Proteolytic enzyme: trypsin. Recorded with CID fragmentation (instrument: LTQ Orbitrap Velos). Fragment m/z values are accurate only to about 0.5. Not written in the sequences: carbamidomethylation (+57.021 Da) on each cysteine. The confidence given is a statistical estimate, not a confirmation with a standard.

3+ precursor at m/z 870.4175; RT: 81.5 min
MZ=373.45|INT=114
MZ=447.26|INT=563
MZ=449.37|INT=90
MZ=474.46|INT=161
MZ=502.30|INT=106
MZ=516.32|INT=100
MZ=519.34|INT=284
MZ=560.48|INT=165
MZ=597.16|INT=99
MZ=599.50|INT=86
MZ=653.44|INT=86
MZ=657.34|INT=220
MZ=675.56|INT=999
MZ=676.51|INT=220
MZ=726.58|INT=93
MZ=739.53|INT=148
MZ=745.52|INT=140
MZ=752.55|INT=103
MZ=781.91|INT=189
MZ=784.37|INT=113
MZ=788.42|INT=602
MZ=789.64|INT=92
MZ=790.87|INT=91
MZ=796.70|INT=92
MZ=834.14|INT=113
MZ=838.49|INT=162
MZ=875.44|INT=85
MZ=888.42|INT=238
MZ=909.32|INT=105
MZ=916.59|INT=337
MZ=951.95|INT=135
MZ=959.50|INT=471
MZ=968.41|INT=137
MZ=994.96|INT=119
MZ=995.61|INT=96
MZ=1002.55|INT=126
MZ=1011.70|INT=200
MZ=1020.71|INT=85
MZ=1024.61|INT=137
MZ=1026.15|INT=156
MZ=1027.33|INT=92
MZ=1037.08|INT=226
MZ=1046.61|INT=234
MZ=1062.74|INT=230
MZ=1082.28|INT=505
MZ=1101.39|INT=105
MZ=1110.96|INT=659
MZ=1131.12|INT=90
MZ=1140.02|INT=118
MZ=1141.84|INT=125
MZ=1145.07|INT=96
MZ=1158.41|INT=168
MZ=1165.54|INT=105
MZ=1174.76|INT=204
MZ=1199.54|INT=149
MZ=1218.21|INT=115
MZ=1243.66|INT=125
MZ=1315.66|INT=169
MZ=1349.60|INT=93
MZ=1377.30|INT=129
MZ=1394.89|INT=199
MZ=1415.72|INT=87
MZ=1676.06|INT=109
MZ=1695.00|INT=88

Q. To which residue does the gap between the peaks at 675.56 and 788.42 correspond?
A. The residue matching the gap of 112.86 is leucine or isoleucine (L/I), residue mass 113.08.

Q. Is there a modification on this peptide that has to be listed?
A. Negative.

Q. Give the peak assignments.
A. y4 (447.26); y5 +L (560.48); y6 +D (675.56); y7 +I (788.42); y8 +Q (916.59); y18^2 (995.61); y21^2 +AWT (1174.76); b4 (519.34); b9 (1020.71); b17^2 (968.41); b19^2 +DL (1082.28); b20^2 +G (1110.96); b22^2 +SQ (1218.21); y6-18 (657.34); y9-18 (1011.70); b4-17 (502.30); b8-18 (888.42); b9-18 (1002.55); b14-18^2 (781.91); b15-18^2 (838.49); y6 iso1 (676.51)

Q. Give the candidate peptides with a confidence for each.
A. FNAWTAQSNSASEWLQIDLGSQR (almost certain, 99%)

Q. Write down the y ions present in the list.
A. y4, y5, y6, y7, y8, y18 and y21.

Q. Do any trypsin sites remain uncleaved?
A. Zero.

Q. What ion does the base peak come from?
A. The ion y6 gives the peak at m/z 675.56; it corresponds to the last 6 residues (DLGSQR), charge 1+.